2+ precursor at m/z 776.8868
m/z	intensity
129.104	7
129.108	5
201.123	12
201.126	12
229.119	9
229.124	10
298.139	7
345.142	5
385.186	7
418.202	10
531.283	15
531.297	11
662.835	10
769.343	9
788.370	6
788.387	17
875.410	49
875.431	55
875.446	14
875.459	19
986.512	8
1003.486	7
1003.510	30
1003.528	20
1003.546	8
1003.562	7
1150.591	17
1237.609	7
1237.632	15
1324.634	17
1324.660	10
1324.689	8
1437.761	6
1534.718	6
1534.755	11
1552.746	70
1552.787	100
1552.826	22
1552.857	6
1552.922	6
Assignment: DLSSFKSQELNER
Confidence in the match: 99%
PTMs: none
Chemical formula: C65H105N19O25
Theoretical neutral mass: 1551.7529 Da
Backbone bonds with an ion: 9 of 12
From protein: Low affinity immunoglobulin epsilon Fc receptor (FCER2, P06734)
Location: 119-131
Order not shown by the fragments: Q8-E9, N11-R13
Fragment matches:
129.104	7	unknown
129.108	5	unknown
201.123	12	a2
201.126	12	unknown
229.119	9	b2
229.124	10	unknown
298.139	7	b3-H2O
345.142	5	int SQE
385.186	7	unknown
418.202	10	y3
531.283	15	y4
531.297	11	unknown
662.835	10	y11(2+)
769.343	9	unknown
788.370	6	unknown
788.387	17	y6
875.410	49	unknown
875.431	55	y7
875.446	14	unknown
875.459	19	unknown
986.512	8	unknown
1003.486	7	unknown
1003.510	30	y8
1003.528	20	unknown
1003.546	8	unknown
1003.562	7	unknown
1150.591	17	y9
1237.609	7	y10
1237.632	15	unknown
1324.634	17	unknown
1324.660	10	y11
1324.689	8	unknown
1437.761	6	y12
1534.718	6	unknown
1534.755	11	unknown
1552.746	70	unknown
1552.787	100	unknown
1552.826	22	unknown
1552.857	6	unknown
1552.922	6	unknown

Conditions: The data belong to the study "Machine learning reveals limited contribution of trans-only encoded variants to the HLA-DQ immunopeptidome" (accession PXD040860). Organism: Homo sapiens. Recorded for this sample: run type: fraction series; strain: IHW09100; material: HLA-homozygous B lymphoblastoid cells; medium: RPMI with 15% fetal bovine serum and sodium pyruvate; extract: HLA-DQ-bound peptides (SPVL3 antibody affinity eluate); fraction: RP-HPLC fraction 18. Which protease was used? None; the peptides were measured undigested. Recorded on TripleTOF 5600.